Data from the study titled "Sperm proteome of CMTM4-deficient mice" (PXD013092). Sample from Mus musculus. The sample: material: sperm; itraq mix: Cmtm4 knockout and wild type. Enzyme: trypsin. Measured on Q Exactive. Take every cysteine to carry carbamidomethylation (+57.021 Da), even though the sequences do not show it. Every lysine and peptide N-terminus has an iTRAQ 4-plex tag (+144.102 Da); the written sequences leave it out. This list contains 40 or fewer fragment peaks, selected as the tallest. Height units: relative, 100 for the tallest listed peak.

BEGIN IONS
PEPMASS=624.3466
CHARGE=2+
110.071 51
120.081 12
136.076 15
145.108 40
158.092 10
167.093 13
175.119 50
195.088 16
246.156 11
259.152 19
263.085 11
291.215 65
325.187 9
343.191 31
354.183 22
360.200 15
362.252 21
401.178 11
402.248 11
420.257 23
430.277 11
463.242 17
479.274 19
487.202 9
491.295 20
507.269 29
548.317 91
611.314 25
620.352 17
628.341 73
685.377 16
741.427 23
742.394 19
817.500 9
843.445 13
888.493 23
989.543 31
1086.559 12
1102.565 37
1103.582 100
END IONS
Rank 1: NTFIPLNER
Reliability: near certain
Modified residues: only the fixed ones
Monoisotopic mass: 1246.6792 Da
Share of listed intensity explained: 39%
Backbone bonds with an ion: 5 of 8
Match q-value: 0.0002
Protein: Phospholipase B1, membrane-associated (Plb1, Q3TTY0)
Organism: Mus musculus
Order not shown by the fragments: P5-E8
Peaks accounted for: 120.08 is Imm-F; 145.11 is whole tag; 158.09 is y1-NH3; 175.12 is y1; 259.15 is b1; 325.19 is int(PLN); 360.20 is b2; 401.18 is y3-NH3; 479.27 is a3; 507.27 is b3; 611.31 is y5-NH3; 620.35 is b4; 628.34 is y5; 741.43 is y6; 888.49 is y7; 989.54 is y8